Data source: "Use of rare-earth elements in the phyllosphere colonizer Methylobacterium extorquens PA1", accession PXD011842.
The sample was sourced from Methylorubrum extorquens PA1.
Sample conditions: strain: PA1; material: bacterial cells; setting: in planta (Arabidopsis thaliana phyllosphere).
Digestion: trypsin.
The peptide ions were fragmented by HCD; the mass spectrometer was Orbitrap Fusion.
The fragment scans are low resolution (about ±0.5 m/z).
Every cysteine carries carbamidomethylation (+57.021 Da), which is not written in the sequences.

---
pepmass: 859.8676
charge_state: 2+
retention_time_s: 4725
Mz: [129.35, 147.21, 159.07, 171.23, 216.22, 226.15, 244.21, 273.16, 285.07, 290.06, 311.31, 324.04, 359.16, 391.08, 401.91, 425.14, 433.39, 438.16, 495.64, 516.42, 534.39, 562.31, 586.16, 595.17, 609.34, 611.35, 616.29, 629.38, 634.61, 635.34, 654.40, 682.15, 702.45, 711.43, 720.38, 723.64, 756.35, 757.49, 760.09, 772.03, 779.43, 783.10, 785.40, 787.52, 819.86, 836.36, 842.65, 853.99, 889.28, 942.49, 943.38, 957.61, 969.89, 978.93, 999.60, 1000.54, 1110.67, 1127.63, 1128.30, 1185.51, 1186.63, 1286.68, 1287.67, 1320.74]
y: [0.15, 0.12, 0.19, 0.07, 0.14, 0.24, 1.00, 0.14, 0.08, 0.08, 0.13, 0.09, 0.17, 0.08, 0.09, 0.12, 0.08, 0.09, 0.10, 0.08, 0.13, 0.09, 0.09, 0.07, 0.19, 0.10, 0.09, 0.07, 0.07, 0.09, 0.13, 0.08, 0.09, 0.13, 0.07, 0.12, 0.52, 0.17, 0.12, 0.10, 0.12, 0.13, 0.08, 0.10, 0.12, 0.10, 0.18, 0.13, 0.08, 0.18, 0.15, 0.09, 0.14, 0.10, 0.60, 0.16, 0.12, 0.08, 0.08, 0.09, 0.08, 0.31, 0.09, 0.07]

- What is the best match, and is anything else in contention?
  1) TGGGCTWGWFSYDPK, 99%

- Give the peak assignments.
  147.21 (y1); 216.22 (b3); 226.15 (y2-H2O); 244.21 (y2); 273.16 (b4); 359.16 (y3); 433.39 (b5); 516.42 (b6-H2O); 534.39 (b6); 609.34 (y5); 702.45 (b7-H2O); 720.38 (b7); 756.35 (y6); 757.49 (y6+i); 942.49 (y7); 999.60 (y8); 1000.54 (y8+i); 1110.67 (b10); 1185.51 (y9); 1186.63 (y9+i); 1286.68 (y10); 1287.67 (y10+i)

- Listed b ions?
  b3, b4, b5, b6, b7 and b10.

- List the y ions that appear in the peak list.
  y1, y2, y3, y5, y6, y7, y8, y9 and y10.